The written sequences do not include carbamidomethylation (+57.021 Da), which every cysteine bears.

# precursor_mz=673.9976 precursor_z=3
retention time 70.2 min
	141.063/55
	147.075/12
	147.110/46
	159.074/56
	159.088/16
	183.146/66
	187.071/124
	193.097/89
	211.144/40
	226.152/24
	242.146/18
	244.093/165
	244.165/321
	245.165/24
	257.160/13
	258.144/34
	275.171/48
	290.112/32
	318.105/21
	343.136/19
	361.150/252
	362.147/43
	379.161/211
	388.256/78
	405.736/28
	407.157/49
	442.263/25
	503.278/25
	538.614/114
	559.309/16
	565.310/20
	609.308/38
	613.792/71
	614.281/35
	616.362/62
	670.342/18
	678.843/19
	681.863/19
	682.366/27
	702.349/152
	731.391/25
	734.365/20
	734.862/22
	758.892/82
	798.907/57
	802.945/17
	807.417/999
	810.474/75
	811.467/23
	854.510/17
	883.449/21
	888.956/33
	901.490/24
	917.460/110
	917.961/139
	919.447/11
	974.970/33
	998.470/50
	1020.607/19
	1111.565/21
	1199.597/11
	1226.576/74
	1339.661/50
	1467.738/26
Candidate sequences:
  ADGYPIWSRQDDIDLQK (high, 99%)
Calculated mass: 2018.9698 Da
Precursor error: +0.6 ppm
Share of listed intensity explained: 59%
Organism: Homo sapiens
Peaks accounted for: y1 = 147.110, a2 = 159.074, b2 = 187.071, internal PI = 211.144, b3 = 244.093, y2-H2O = 257.160, y2-NH3 = 258.144, y2 = 275.171, a4 = 379.161, y3 = 388.256, b4 = 407.157, y4 = 503.278, y10 2+ = 609.308, y5 = 616.362, y11 2+ = 702.349, y6 = 731.391, y12 2+ = 758.892, y13-NH3 2+ = 798.907, y13 2+ = 807.417, y14 2+ = 888.956, y15 2+ = 917.460, y15 2+ isotope = 917.961, y16 2+ = 974.970, y10-H2O = 1199.597

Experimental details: The sample comes from Homo sapiens. The digestion used trypsin. MS2 fragmentation method: HCD.